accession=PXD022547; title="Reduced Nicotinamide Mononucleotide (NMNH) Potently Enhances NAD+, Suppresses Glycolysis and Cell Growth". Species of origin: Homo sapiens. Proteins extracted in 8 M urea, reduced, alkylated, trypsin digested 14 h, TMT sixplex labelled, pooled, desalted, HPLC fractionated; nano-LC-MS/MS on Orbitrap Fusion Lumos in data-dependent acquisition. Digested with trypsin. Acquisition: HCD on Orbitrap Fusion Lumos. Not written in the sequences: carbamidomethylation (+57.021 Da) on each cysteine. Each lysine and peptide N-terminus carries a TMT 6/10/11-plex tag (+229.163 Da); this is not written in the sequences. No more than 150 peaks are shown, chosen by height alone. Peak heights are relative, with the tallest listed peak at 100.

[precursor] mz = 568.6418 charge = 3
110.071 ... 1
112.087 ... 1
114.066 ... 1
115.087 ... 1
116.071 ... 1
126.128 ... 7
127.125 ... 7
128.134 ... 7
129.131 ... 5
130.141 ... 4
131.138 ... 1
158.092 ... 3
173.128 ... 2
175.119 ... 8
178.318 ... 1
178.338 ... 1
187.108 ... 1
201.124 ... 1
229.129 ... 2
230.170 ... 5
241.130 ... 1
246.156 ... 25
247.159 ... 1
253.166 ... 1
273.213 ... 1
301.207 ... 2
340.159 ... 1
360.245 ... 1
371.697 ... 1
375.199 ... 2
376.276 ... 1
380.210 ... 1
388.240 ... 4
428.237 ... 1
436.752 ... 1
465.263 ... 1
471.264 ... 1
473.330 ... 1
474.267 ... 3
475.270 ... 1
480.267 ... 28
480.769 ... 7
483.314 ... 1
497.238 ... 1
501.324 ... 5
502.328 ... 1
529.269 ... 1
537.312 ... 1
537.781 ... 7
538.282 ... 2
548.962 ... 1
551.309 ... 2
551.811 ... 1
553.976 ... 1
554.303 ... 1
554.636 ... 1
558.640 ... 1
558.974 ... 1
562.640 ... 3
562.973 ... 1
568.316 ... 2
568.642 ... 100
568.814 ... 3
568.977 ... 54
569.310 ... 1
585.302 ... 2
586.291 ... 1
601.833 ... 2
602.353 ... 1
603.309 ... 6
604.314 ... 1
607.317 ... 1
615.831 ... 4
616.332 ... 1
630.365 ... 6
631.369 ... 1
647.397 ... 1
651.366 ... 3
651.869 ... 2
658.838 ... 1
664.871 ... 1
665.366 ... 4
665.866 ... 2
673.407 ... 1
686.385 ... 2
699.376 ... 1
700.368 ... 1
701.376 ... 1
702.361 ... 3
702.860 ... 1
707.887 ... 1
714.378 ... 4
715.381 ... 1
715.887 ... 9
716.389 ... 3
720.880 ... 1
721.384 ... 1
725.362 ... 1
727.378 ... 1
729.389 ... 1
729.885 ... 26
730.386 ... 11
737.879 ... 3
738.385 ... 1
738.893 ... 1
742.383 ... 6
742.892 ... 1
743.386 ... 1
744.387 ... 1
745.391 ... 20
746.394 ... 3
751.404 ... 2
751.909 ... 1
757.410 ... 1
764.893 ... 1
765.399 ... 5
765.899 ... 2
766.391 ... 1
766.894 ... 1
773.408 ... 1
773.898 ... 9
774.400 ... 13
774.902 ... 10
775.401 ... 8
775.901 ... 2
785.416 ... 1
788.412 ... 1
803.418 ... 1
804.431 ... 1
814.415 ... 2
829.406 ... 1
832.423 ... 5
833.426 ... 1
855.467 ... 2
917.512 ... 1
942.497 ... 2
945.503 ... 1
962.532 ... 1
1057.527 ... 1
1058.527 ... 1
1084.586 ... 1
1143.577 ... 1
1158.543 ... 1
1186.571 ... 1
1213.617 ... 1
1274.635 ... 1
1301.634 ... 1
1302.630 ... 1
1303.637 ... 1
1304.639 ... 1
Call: ASLEN[Deamidated]SLREVEAR
Match confidence: very high
Mods: deamidation on N5 | Elemental formula: C68[13C]4H123N20[15N]O26 | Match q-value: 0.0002 | Protein's organism: Homo sapiens | Observed mass: 1702.904 Da | Order taken from the database: none
Fragment assignments: 175.119: y1, 246.156: y2, 375.199: y3, 474.267: y4, 603.309: y5, 380.210: y6 2+, 436.752: y7 2+, 480.267: y8 2+, 537.781: y9 2+, 658.838: y11 2+, 702.361: y12 2+, 301.207: b1, 388.240: b2, 501.324: b3, 630.365: b4, 745.391: b5, 832.423: b6, 945.503: b7, 551.309: b8 2+, 615.831: b9 2+, 665.366: b10 2+, 729.885: b11 2+, 765.399: b12 2+, 158.092: y1-NH3, 229.129: y2-NH3, 585.302: y5-H2O, 742.383: y6-NH3, 371.697: y6-NH3 2+, 855.467: y7-NH3, 428.237: y7-NH3 2+, 942.497: y8-NH3, 471.264: y8-H2O 2+, 1057.527: y9-NH3, 529.269: y9-NH3 2+, 1186.571: y10-NH3, 483.314: b3-H2O, 727.378: b5-H2O, 814.415: b6-H2O, 1084.586: b8-NH3, 1213.617: b9-NH3, 607.317: b9-NH3 2+, 720.880: b11-H2O 2+, 273.213: a1, 360.245: a2, 473.330: a3, 804.431: a6, 917.512: a7, 562.640: p-H2O 3+, 568.642: p 3+, 173.128: int. SL-CO, 201.124: int. SL, 112.087: imm. R-NH3, 230.170: intact tag, 126.128: reporter, 127.125: reporter, 128.134: reporter, 129.131: reporter, 130.141: reporter, 131.138: reporter, 247.159: y2 M+1, 475.270: y4 M+1, 480.769: y8 2+ M+1, 502.328: b3 M+1, 538.282: y9 2+ M+1, 551.811: b8 2+ M+1, 562.973: p-H2O 3+ M+1, 568.977: p 3+ M+1, 569.310: p 3+ M+2, 604.314: y5 M+1, 616.332: b9 2+ M+1, 631.369: b4 M+1, 665.866: b10 2+ M+1, 702.860: y12 2+ M+1, 721.384: b11-H2O 2+ M+1, 730.386: b11 2+ M+1, 743.386: y6-NH3 M+1, 744.387: y6-NH3 M+2, 746.394: b5 M+1, 765.899: b12 2+ M+1, 833.426: b6 M+1, 1058.527: y9-NH3 M+1